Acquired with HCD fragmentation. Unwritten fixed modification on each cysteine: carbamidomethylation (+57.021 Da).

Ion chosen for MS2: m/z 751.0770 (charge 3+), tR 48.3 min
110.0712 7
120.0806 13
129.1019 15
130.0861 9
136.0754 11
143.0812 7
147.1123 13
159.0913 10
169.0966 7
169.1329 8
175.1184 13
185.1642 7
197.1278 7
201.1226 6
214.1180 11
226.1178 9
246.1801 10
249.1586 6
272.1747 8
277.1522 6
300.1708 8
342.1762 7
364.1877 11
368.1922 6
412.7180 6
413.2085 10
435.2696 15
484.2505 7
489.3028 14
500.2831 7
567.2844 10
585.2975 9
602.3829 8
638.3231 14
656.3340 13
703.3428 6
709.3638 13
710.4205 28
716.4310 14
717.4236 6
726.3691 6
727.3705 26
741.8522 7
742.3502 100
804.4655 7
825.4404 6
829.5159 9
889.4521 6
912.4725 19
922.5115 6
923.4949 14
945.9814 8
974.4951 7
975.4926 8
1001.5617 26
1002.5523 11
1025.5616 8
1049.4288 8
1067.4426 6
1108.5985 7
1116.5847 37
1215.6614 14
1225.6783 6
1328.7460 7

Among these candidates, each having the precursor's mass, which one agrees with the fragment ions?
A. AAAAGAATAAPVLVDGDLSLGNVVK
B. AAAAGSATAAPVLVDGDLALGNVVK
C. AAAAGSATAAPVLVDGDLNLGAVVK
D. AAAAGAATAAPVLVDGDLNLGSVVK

Which one? D, AAAAGAATAAPVLVDGDLNLGSVVK. The b and y ion matches total 17 for A, 5 for B, 5 for C and 19 for D.

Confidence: high, 99%
Fragment matches:
129.10	y1-H2O
130.09	y1-NH3
143.08	b2
147.11	y1
169.10	internal-AP
169.13	internal-PV-CO
197.13	internal-PV
214.12	b3
246.18	y2
342.18	b5
413.21	b6
484.25	b7
489.30	y5
567.28	b8-H2O
585.30	b8
602.38	y6
638.32	b9-H2O
656.33	b9
709.36	b10-H2O
716.43	y7
727.37	b10
829.52	y8
923.49	b12
1001.56	y10
1116.58	y11
1215.66	y12
1328.75	y13